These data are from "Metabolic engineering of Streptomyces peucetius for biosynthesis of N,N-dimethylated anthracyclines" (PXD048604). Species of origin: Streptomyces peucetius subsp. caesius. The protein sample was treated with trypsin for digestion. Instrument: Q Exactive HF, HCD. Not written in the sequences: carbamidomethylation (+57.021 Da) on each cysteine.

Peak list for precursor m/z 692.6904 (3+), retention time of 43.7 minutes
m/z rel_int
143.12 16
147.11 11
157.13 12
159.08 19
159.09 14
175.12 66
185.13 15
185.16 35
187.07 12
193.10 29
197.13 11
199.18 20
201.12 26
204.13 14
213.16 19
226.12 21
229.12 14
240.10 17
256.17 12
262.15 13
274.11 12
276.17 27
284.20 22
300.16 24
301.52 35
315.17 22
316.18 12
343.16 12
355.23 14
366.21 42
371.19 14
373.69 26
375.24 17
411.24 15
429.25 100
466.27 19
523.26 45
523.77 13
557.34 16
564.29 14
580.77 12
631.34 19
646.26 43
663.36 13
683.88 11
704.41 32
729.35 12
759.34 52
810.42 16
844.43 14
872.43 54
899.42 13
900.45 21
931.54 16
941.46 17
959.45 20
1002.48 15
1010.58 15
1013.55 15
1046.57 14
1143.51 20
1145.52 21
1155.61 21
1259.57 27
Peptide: GMERGDLLSAN[Deamidated]GGIFKPQGK [near certain, 99%]
Calculated monoisotopic mass: 2075.0470 Da
Error: +1.2 ppm
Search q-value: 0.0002
Organism: Streptomyces peucetius
Observed mass: 2075.049 Da
Ion assignments:
- 147.11: y_1
- 204.13: y_2
- 315.17: y_3-NH3
- 343.16: int N[Deamidated]GGI
- 411.24: y_4-H2O
- 429.25: y_4
- 466.27: y_9 2+
- 557.34: y_5
- 646.26: b_6
- 704.41: y_6
- 759.34: b_7
- 872.43: b_8
- 931.54: y_9
- 941.46: b_9-H2O
- 959.45: b_9
- 1046.57: y_10
- 1145.52: b_11
- 1259.57: b_13